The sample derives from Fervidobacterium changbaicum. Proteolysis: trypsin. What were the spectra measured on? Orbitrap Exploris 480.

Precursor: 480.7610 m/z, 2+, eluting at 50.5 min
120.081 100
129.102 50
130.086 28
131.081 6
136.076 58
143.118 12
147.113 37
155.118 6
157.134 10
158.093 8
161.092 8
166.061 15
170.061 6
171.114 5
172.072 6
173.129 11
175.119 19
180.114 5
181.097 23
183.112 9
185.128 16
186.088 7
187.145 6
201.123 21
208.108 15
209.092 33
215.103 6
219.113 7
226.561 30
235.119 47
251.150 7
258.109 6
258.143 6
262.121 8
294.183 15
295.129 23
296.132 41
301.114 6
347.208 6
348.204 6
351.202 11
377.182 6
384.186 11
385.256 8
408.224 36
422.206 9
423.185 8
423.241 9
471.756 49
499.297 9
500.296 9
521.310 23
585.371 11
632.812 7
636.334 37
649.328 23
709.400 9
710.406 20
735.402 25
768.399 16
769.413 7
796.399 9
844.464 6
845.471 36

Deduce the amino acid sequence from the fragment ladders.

The precursor at m/z 480.7610, charge 2+, has a neutral mass of 959.507 Da.

y ions in order from the C-terminus, measured from water plus a proton (19.018):
y1 147.113: +128.095 = K
y2 294.183: +147.070 = F
y3 351.202: +57.019 = G
y4 408.224: +57.022 = G
y5 521.310: +113.086 = L/I
y6 636.334: +115.024 = D
y7 735.402: +99.068 = V
Remaining mass between the last y ion and MH+: 225.11 = a gap, perhaps P + Q

Reading, N- to C-terminus: [225.11]VDLGGFK (unresolved stretches are given as masses). Read L as L or I.

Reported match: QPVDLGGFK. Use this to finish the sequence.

225.11: QP, 225.111 by calculation
Whole peptide: calculated 959.508 Da, measured 959.507.

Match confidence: 99%
Ion assignments:
imm F: 120.081
y1-H2O: 129.102
prec-H2O++: 471.756
y1: 147.113
y6: 636.334
y4: 408.224
b2-NH3: 209.092
y1-NH3: 130.086
y7: 735.402
b7-H2O: 649.328
y5: 521.310
y2: 294.183
b2-H2O: 208.108
LG-CO internal: 143.118
y3: 351.202
b8-H2O: 796.399
b4-H2O: 422.206
b4-NH3: 423.185
GGF internal: 262.121
VD internal: 215.103
LG internal: 171.114